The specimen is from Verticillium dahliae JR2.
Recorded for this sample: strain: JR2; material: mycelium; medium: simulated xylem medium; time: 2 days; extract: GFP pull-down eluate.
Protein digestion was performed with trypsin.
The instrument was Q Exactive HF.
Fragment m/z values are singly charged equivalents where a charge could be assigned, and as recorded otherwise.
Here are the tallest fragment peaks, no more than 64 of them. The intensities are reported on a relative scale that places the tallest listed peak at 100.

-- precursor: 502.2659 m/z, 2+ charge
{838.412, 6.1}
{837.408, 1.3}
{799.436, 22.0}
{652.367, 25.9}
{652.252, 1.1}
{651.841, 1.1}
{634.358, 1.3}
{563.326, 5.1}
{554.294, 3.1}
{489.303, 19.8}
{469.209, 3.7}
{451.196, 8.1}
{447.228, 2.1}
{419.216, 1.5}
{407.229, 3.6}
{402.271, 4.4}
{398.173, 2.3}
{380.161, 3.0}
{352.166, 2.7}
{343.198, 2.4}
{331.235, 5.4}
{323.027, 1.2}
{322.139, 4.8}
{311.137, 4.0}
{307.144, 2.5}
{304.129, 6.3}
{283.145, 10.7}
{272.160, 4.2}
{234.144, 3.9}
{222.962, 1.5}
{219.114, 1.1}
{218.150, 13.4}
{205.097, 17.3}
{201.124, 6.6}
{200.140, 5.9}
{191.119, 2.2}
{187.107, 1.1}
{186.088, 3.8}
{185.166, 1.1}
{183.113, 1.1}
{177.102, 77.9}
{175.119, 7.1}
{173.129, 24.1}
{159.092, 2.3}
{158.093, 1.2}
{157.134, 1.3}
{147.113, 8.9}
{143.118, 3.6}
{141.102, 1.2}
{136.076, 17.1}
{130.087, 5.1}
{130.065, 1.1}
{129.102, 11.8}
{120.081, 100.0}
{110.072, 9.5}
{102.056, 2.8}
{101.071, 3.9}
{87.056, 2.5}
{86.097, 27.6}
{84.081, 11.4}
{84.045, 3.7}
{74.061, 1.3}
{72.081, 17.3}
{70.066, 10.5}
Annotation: y1 = 147.113, y2 = 218.150, y3 = 331.235, y4 = 402.271, y5 = 489.303, y6 = 652.367, y7 = 799.436, b2 = 205.097, b3 = 352.166, y1-H2O = 129.102, y1-NH3 = 130.087, y2-H2O = 200.140, y2-NH3 = 201.124, y6-H2O = 634.358, a2 = 177.102, int SAI = 272.160, int FY-CO = 283.145, int YSA-H2O = 304.129, int FY = 311.137, int YSA = 322.139, int SAIA = 343.198, int FYS-H2O = 380.161, int FYS = 398.173, int FYSA = 469.209, imm(K-NH3) = 84.081, imm(L/I) = 86.097, imm(F) = 120.081, imm(Y) = 136.076
Peptide matches:
- GFFYSAIAK, 0.99
Modified residues: none
Error: -0.2 ppm
Intensity explained: 74%
Backbone bonds with an ion: 7 of 8
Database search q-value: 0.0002